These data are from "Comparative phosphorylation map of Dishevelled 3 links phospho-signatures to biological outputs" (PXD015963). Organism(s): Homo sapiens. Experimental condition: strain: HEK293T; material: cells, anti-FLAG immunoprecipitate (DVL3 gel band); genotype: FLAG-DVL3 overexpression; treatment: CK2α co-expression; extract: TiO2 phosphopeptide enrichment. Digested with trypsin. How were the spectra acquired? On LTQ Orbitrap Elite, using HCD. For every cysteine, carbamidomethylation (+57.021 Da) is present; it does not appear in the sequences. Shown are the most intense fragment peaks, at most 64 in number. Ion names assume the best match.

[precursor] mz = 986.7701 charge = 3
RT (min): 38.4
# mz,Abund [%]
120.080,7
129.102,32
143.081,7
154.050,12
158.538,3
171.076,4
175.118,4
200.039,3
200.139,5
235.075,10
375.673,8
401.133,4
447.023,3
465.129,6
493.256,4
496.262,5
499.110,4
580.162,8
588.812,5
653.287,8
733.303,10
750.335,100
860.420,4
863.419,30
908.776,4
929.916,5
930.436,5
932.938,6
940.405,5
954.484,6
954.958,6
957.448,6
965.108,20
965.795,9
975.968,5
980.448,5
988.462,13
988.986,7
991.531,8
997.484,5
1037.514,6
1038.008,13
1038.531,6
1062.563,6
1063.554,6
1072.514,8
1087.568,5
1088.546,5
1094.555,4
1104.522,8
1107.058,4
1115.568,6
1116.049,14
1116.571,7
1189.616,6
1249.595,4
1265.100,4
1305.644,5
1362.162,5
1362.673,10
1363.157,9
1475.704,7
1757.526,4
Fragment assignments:
y6 750.335
y7 863.419
y20-NH3²⁺ 1116.049
y18-NH3²⁺ 1038.008
y17-NH3²⁺ 988.462
y6-NH3 733.303
y8 991.531
y5 653.287
y6²⁺ 375.673
immonium F 120.080
y13-H2O 1475.704
y20-H2O²⁺ 1115.568
y18-H2O²⁺ 1037.514
y9 1062.563
y16²⁺ 932.938
internal-AK 200.139
y8²⁺ 496.262
y10²⁺ 588.812
b17-NH3²⁺ 940.405
y4 493.256
y1 175.118
Leading candidate: SMDDDFGVVKEEISDDNAKLPCFNGR - very likely
Formula: C124H192N34O46S2 | Calculated monoisotopic mass: 2957.3171 Da | Intensity explained: 48% | Bonds covered: 9 of 25 | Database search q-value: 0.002 | Species: Homo sapiens | Measured neutral mass: 2957.288 Da